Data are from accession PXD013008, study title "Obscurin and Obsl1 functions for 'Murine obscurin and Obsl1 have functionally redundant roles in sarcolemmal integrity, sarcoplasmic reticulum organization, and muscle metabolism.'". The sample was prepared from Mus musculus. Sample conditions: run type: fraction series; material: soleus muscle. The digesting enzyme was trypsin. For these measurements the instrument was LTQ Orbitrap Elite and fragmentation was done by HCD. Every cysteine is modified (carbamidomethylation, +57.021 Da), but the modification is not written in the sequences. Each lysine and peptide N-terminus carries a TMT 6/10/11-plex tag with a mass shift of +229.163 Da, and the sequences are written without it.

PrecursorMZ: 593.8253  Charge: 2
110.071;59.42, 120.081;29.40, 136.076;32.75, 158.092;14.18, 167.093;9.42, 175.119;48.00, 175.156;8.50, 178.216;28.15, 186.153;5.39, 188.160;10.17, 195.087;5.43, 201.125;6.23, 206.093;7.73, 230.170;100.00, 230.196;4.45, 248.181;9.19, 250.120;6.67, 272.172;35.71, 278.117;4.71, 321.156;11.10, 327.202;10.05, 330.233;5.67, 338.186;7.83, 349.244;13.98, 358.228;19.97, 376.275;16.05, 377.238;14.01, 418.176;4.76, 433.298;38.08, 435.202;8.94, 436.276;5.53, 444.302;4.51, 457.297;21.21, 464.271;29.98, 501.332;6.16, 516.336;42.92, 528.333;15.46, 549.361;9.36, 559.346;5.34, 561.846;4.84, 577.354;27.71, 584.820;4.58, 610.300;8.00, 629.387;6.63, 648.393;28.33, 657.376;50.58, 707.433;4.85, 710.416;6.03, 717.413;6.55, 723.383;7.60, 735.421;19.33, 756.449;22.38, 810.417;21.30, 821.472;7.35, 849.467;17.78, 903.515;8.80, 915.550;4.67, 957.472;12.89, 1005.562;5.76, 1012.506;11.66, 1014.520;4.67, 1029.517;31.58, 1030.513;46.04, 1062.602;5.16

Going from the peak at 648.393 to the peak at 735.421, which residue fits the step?
Between the peaks lies a gap of 87.028, matching serine (S), for which the residue mass is 87.032.

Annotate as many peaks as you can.
| m/z | ion |
|---|---|
| 175.119 | y1 |
| 338.186 | y2 |
| 610.300 | y5 |
| 723.383 | y6 |
| 810.417 | y7 |
| 377.238 | b1 |
| 464.271 | b2 |
| 577.354 | b3 |
| 648.393 | b4 |
| 735.421 | b5 |
| 849.467 | b6 |
| 158.092 | y1-NH3 |
| 321.156 | y2-NH3 |
| 435.202 | y3-NH3 |
| 559.346 | b3-H2O |
| 717.413 | b5-H2O |
| 349.244 | a1 |
| 436.276 | a2 |
| 549.361 | a3 |
| 707.433 | a5 |
| 821.472 | a6 |
| 584.820 | precursor-H2O 2+ |
| 120.081 | imm. F |
| 136.076 | imm. Y |
| 230.170 | tag ion |

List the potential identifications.
- FSIASNYR, probability 99%

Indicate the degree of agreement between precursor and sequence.
Against the calculated m/z of 593.8245, the error is +1.3 ppm.